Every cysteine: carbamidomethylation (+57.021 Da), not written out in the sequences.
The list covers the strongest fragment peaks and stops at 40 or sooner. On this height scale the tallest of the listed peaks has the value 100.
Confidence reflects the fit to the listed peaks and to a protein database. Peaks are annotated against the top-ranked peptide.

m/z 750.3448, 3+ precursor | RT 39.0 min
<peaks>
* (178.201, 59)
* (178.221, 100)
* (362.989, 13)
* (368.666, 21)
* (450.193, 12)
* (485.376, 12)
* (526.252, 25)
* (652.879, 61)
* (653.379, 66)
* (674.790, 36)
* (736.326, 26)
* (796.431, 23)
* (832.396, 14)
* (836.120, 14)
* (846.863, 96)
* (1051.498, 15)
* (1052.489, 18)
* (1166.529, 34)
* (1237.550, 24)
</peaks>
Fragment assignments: 368.666 = b5^2 | 450.193 = b6^2 | 526.252 = y9^2 | 736.326 = b5 | 1051.498 = y9 | 1166.529 = y10 | 1237.550 = y11
Top candidate: KCYFHYLAN[Deamidated]GYNENNGRK
Reliability: 0.30
Neutral mass: 2248.013 Da

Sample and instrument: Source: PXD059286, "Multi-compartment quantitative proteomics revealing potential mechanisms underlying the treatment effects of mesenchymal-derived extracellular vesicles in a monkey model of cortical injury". Source organism: Macaca mulatta. Sample details: material: depleted plasma; health: cortical injury of primary motor cortex; time: 14 days after injury (before second infusion). Proteins were digested with trypsin. The mass spectrometer used was Orbitrap Fusion Lumos, with HCD as the fragmentation method.